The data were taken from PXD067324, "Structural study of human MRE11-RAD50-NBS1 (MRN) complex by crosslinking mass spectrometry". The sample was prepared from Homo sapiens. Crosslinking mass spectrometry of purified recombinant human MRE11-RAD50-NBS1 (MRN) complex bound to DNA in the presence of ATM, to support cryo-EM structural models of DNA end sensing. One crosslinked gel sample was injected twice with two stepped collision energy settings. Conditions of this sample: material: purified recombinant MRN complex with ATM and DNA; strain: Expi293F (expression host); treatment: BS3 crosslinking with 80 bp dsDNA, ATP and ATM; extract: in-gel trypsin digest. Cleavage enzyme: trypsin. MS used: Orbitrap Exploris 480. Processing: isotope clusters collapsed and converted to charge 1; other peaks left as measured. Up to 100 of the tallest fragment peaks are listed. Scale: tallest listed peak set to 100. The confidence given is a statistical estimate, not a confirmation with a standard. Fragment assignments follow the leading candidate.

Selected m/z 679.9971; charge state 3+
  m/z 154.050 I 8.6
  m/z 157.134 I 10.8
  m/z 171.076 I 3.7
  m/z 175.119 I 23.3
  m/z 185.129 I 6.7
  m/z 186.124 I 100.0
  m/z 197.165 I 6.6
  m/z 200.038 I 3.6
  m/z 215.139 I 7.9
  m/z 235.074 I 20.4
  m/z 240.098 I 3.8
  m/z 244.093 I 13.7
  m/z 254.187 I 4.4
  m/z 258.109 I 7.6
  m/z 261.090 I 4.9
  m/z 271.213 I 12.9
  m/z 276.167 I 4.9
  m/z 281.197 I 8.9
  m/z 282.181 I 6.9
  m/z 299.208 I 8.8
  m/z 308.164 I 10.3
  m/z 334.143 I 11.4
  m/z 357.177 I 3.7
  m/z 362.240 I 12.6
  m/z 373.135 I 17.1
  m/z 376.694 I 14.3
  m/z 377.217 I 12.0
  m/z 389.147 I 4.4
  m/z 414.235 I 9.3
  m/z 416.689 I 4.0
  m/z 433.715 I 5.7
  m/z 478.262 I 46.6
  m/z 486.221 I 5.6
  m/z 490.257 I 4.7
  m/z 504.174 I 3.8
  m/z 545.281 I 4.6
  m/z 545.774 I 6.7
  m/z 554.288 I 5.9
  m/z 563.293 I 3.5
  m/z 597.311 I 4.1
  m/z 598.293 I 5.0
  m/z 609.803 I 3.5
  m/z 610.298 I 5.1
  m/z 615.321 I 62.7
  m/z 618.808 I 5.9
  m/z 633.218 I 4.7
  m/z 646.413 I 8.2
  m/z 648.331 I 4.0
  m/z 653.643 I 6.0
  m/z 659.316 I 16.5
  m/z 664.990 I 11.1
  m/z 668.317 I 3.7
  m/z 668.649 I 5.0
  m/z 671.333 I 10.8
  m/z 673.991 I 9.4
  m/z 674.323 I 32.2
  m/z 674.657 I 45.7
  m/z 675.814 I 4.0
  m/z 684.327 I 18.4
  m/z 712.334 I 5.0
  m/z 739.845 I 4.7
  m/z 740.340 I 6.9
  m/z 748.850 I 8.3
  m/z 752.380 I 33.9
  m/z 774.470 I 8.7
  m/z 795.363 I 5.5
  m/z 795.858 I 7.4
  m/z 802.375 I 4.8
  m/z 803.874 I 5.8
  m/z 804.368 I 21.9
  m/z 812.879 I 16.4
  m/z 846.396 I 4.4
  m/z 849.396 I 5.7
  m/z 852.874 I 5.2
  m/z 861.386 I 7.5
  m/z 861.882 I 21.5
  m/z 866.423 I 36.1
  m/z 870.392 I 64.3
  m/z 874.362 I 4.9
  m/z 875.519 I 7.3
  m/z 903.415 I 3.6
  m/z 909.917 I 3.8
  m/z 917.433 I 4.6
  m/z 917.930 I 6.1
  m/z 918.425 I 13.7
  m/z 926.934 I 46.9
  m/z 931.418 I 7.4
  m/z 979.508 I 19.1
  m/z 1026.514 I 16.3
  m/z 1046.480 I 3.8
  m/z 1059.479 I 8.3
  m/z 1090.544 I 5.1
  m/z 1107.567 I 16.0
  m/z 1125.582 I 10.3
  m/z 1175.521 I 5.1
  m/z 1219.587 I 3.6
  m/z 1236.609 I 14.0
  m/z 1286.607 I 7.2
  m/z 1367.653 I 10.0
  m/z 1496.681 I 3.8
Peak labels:
m/z 175.119: y1
m/z 240.098: QE-H2O internal
m/z 244.093: DQ internal
m/z 258.109: QE internal
m/z 261.090: EM internal
m/z 271.213: a2
m/z 276.167: y2
m/z 281.197: b2-H2O
m/z 282.181: b2-NH3
m/z 299.208: b2
m/z 308.164: y5++
m/z 357.177: LDQ internal
m/z 373.135: DQE internal
m/z 376.694: y6++
m/z 377.217: y3
m/z 389.147: QEM internal
m/z 414.235: b3
m/z 433.715: y7++
m/z 478.262: y4
m/z 486.221: LDQE internal
m/z 490.257: y8++
m/z 504.174: DQEM internal
m/z 545.281: y9-H2O++
m/z 545.774: y9-NH3++
m/z 554.288: y9++
m/z 597.311: y5-H2O
m/z 598.293: y5-NH3
m/z 609.803: y10-H2O++
m/z 610.298: y10-NH3++
m/z 615.321: y5
m/z 618.808: y10++
m/z 671.333: b5
m/z 673.991: parent-H2O+++
m/z 674.323: parent-NH3+++
m/z 674.657: parent-NH3+++ iso1
m/z 675.814: y11-NH3++
m/z 684.327: y11++
m/z 712.334: b11++
m/z 739.845: y12-H2O++
m/z 740.340: y12-NH3++
m/z 748.850: y12++
m/z 752.380: y6
m/z 802.375: b6
m/z 803.874: y13-H2O++
m/z 804.368: y13-NH3++
m/z 812.879: y13++
m/z 849.396: y7-NH3
m/z 861.386: y14-H2O++
m/z 861.882: y14-NH3++
m/z 866.423: y7
m/z 870.392: y14++
m/z 917.930: y15-H2O++
m/z 918.425: y15-NH3++
m/z 926.934: y15++
m/z 931.418: b7
m/z 979.508: y8
m/z 1059.479: b8
m/z 1090.544: y9-NH3
m/z 1107.567: y9
m/z 1219.587: y10-NH3
m/z 1236.609: y10
m/z 1286.607: b10
m/z 1367.653: y11
m/z 1496.681: y12
What it could be:
1) K[+57.0215]LDQEMEQLNHHTTTR | favoured, 75%
2) [+57.0215]-KLDQEMEQLNHHTTTR | outside chance, 10%
These differ only in where the modification sits.
Protein match: DNA repair protein RAD50 (RAD50, Q92878)
Species: Homo sapiens